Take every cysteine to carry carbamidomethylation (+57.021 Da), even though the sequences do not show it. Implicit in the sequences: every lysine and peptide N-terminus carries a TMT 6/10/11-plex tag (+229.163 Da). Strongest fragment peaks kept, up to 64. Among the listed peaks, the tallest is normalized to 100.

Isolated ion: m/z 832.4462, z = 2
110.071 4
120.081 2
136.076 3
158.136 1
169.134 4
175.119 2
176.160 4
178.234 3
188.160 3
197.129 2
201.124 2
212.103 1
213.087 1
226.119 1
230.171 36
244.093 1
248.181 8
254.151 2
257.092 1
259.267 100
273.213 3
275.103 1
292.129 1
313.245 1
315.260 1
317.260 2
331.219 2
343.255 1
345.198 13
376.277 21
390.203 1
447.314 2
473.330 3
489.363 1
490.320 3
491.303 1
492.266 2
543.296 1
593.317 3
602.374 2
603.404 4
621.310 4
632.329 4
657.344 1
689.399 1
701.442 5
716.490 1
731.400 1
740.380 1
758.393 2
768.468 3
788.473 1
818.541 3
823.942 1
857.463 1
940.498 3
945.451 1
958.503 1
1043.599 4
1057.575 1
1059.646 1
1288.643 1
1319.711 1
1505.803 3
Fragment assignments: whole tag 230.171, y1 376.277, b1 345.198, y4 701.442, b3 621.310, y8 1043.599, a3 593.317, b2 492.266, imm(F) 120.081, y10 1319.711, b10 1288.643, y5 788.473, b7-H2O 945.451, p-NH3^2+ 823.942, y2 491.303
Best hit: N(+0.98)FEPGTSPLDK
Estimated confidence: 0.99
Monoisotopic mass: 1662.8870 Da
Error: -5.5 ppm
Bonds covered: 7 of 10
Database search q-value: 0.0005
Neutral mass: 1662.878 Da
Residues whose order the peaks leave open: P4-T6, P8-L9

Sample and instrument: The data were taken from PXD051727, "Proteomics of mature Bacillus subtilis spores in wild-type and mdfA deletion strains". In terms of species, the sample is from Bacillus subtilis PY79. Recorded for this sample: strain: PY79; material: mature spores; extract: high pH reversed-phase peptide fraction; fraction: 3. The proteins underwent trypsin digestion. These spectra were measured on Orbitrap Fusion.